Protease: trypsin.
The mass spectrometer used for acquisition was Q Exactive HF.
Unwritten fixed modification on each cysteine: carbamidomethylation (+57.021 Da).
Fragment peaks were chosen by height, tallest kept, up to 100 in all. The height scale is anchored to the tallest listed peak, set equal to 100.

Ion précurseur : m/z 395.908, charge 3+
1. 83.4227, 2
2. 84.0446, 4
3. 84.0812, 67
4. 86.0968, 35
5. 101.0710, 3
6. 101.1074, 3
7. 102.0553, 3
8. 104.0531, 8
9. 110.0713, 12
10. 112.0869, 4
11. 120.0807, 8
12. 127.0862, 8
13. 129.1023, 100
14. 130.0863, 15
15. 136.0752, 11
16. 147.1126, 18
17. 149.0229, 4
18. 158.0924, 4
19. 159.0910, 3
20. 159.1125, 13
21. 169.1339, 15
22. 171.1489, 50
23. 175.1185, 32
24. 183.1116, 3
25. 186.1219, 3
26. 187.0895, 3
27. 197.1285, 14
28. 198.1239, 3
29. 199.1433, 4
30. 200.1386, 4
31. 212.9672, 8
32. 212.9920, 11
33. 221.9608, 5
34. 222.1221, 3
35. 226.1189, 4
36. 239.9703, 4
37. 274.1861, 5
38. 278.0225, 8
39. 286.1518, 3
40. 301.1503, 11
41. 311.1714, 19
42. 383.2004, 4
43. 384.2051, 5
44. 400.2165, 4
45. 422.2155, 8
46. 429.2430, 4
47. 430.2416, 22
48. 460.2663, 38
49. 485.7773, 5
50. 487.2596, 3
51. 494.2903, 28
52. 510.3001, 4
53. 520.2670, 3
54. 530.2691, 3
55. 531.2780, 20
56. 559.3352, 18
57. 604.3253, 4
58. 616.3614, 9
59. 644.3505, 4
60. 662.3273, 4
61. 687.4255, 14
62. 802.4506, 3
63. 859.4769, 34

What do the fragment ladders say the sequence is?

With m/z 395.908 and charge 3+, the precursor has a neutral mass of 1184.702 Da.

y ladder from the C-terminus, baseline water + proton = 19.018:
y1 175.1185: +156.1007 = R
y2 274.1861: +99.0676 = V
y3 460.2663: +186.0802 = W
y4 559.3352: +99.0689 = V
y5 687.4255: +128.0903 = K
y6 802.4506: +115.0251 = D
y7 859.4769: +57.0263 = G
The gap from the last y ion to the whole peptide (MH+) is 326.23, which corresponds to residues left unassigned

That gives [326.23 Da]GDKVWVR; these steps do not settle the rest.

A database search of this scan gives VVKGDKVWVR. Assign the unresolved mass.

VVK accounts for the 326.23 gap (calc. 326.232).
The peptide's calculated mass is 1184.703 Da.

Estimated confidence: 99%
Marked peaks: 84.08 -> imm K-17; 101.11 -> imm K; 112.09 -> imm R-17; 158.09 -> y1-17; 159.09 -> imm W; 171.15 -> a2; 175.12 -> y1; 199.14 -> b2; 222.12 -> y3-17(2+); 274.19 -> y2; 301.15 -> int(KGD); 400.22 -> int(VKGD); 429.24 -> int(KGDK); 430.24 -> y7(2+); 460.27 -> y3; 485.78 -> y8-17(2+); 494.29 -> y8(2+); 559.34 -> y4; 687.43 -> y5; 802.45 -> y6; 859.48 -> y7